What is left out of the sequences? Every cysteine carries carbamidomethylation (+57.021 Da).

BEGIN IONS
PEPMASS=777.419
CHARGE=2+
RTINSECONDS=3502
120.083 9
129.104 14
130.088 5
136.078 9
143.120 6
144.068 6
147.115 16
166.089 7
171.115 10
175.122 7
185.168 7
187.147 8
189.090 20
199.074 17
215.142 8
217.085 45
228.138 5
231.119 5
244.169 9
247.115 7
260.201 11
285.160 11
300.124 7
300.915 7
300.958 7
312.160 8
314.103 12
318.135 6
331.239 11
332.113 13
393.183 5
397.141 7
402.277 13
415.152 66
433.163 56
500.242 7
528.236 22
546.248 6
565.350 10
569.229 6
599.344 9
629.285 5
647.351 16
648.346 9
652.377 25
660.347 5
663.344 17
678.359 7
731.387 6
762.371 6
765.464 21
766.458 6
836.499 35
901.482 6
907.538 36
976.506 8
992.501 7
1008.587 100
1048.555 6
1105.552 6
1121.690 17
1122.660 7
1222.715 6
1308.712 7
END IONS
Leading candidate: DTDTITAALSYAALK
Estimated confidence: 0.99
Other contenders: none in contention
Chemical formula: C68H112N16O25; Calculated mass: 1552.7985 Da; Share of listed intensity explained: 68%; Backbone bonds with an ion: 12 of 14; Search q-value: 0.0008; Precursor neutral mass: 1552.823 Da; Termini: one end was not made by the enzyme; Order not shown by the fragments: D1-T2, S10-Y11
Explained peaks: 129.10 y1-H2O, 130.09 y1-NH3, 136.08 imm(Y), 147.12 y1, 187.15 int. TI-CO, 189.09 a2, 199.07 b2-H2O, 215.14 int. TI, 217.09 b2, 260.20 y2, 300.12 int. TDT-H2O, 314.10 b3-H2O, 318.14 int. TDT, 331.24 y3, 332.11 b3, 393.18 int. SYAA, 402.28 y4, 415.15 b4-H2O, 433.16 b4, 528.24 b5-H2O, 546.25 b5, 629.29 b6-H2O, 652.38 y6, 765.46 y7, 836.50 y8, 907.54 y9, 1008.59 y10, 1222.72 y12

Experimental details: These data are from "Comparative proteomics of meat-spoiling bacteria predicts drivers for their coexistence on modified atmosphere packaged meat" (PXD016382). The sample: material: bacterial cells; medium: meat simulation medium; time: exponential growth phase. The protein sample was treated with trypsin for digestion. Which instrument and fragmentation? Q Exactive HF-X and HCD.